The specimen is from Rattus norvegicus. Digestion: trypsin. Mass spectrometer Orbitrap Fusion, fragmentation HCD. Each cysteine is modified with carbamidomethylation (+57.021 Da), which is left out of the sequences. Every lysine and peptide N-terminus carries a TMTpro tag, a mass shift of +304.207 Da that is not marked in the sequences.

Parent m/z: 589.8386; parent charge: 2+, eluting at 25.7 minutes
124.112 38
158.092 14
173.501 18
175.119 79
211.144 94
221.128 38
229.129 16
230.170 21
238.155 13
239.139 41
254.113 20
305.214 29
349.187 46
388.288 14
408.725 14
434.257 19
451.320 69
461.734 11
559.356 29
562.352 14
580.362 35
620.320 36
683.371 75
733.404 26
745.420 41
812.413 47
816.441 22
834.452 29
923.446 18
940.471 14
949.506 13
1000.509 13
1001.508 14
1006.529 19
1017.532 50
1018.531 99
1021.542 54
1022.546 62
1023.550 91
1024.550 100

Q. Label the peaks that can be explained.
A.
| m/z | ion |
|---|---|
| 158.092 | y1-NH3 |
| 175.119 | y1 |
| 229.129 | y2-NH3 |
| 305.214 | cleaved tag |
| 434.257 | b1 |
| 559.356 | y5 |
| 620.320 | b3 |
| 733.404 | b4 |
| 745.420 | y7 |
| 816.441 | b5-H2O |
| 834.452 | b5 |

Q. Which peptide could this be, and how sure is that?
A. EGELTVAR, confident